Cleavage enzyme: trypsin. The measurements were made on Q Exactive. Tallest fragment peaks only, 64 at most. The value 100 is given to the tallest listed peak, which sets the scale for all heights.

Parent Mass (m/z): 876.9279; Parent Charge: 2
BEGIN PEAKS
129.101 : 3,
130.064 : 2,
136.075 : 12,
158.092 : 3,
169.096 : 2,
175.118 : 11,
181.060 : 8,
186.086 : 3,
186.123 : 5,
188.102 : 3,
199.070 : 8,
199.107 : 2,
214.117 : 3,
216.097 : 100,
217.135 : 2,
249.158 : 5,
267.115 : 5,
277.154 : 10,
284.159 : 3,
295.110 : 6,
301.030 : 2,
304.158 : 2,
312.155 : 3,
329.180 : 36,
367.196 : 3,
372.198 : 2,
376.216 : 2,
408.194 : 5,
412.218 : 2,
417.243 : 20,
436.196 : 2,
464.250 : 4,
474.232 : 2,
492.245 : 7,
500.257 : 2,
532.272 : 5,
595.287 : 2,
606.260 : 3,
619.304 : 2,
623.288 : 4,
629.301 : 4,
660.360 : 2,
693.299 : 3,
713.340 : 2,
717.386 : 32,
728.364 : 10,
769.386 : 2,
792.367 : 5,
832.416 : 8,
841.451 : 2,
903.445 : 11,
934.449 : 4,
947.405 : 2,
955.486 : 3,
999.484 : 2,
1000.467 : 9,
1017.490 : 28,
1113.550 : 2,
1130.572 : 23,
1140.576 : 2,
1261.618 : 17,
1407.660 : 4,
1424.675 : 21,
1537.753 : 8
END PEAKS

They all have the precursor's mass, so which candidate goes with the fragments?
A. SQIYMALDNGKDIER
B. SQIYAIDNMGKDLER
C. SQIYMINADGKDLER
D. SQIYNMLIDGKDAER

Candidate C: SQIYMINADGKDLER. Number of matched b and y ions: 15 for A, 13 for B, 18 for C and 10 for D.

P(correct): 99%
Ion assignments: 175.12 y1, 304.16 y2, 417.24 y3, 532.27 y4, 660.36 y5, 717.39 y6, 832.42 y7, 903.45 y8, 1017.49 y9, 1130.57 y10, 1261.62 y11, 1424.68 y12, 1537.75 y13, 769.39 y13^2, 216.10 b2, 329.18 b3, 492.25 b4, 623.29 b5, 158.09 y1-NH3, 408.19 y7-NH3^2, 999.48 y9-H2O, 1000.47 y9-NH3, 1113.55 y10-NH3, 1407.66 y12-NH3, 199.07 b2-NH3, 312.16 b3-NH3, 474.23 b4-H2O, 606.26 b5-NH3, 188.10 a2, 464.25 a4, 595.29 a5, 186.09 int. NA, 186.12 int. GK, 249.16 int. IY-CO, 267.12 int. YM-CO, 277.15 int. IY, 295.11 int. YM, 136.08 immonium Y